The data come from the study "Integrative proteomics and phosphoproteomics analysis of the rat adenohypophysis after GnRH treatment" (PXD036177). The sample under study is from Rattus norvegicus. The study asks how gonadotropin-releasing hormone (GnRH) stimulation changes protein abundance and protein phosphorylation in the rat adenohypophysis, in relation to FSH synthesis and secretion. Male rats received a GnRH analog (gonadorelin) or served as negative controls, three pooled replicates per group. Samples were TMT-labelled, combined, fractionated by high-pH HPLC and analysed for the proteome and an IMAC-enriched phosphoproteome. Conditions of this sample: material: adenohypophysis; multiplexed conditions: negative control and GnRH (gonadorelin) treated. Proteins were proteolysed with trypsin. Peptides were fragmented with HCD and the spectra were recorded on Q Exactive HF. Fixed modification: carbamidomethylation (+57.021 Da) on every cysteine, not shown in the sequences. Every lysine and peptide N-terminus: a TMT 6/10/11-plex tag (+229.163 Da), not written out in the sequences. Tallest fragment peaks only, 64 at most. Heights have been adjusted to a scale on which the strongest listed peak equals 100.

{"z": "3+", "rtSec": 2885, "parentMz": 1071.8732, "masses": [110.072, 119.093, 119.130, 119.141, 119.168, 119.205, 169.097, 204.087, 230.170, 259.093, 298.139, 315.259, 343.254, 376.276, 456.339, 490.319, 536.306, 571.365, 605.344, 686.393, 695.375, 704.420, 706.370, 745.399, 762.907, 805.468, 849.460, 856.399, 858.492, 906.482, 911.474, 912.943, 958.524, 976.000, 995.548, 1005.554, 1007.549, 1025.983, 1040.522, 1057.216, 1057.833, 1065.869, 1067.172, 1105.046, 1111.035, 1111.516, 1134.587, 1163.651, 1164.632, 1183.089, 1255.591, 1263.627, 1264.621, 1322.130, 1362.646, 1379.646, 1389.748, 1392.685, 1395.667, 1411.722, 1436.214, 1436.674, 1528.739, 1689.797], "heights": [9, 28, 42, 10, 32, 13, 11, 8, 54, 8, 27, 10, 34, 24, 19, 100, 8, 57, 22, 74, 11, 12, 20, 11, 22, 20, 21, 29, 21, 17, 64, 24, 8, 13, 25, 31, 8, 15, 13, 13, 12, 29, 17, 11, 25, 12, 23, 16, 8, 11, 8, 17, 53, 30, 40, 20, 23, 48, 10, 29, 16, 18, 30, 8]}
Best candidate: no confident match